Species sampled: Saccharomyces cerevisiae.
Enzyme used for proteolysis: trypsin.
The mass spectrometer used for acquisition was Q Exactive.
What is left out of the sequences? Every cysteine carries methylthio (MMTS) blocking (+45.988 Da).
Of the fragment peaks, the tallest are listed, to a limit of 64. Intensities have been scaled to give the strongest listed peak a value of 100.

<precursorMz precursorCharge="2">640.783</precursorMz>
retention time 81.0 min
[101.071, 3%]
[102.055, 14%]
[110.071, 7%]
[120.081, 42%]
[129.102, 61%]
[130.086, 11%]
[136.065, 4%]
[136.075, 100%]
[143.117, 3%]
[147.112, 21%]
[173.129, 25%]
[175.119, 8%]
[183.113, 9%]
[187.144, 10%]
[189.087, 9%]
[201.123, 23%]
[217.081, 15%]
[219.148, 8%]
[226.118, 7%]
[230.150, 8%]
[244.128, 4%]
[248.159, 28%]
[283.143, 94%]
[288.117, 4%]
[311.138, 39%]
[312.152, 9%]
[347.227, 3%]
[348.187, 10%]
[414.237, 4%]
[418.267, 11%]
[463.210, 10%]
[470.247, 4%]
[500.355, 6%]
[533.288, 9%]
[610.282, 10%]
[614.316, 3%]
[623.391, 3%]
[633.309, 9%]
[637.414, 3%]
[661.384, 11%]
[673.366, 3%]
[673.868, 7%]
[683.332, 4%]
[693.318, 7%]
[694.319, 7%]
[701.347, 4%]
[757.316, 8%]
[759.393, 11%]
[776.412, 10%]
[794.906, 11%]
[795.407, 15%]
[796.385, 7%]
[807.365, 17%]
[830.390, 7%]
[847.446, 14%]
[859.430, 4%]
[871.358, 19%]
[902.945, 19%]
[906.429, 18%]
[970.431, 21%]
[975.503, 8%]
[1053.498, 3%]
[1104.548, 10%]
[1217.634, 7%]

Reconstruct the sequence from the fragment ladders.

The precursor has m/z 640.783 and charge 2+, which gives a neutral mass of 1279.551 Da.

From a start of water plus a proton (19.018), the y ions read from the C-terminal end:
y1 147.112: +128.094 = K
y3 348.187: +201.075 = possibly N + S
y4 463.210: +115.023 = D
y5 610.282: +147.072 = F
y6 757.316: +147.034 = M(+15.99)
y7 871.358: +114.042 = N
y8 970.431: +99.073 = V
Taking the last y ion from MH+ leaves 310.13 = possibly F + Y

Combined: <gap 310.13>VNM(ox)FD<gap 201.075>K. These steps give only the mass of each gap.

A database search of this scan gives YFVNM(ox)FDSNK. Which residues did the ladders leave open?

310.13 = YF (calculated 310.132)
201.075 = SN (calculated 201.075)
Whole peptide: calculated 1279.554 Da, measured 1279.551.

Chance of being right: 99%
Fragment assignments: 120.081 (immonium F); 129.102 (y1-H2O+); 130.086 (y1-NH3+); 136.075 (immonium Y); 147.112 (y1+); 244.128 (y2-NH3+); 283.143 (a2+); 311.138 (b2+); 348.187 (y3+); 463.210 (y4+); 610.282 (y5+); 693.318 (y6-CH4SO+); 757.316 (y6+); 807.365 (y7-CH4SO+); 871.358 (y7+); 906.429 (y8-CH4SO+); 970.431 (y8+); 1053.498 (y9-CH4SO+)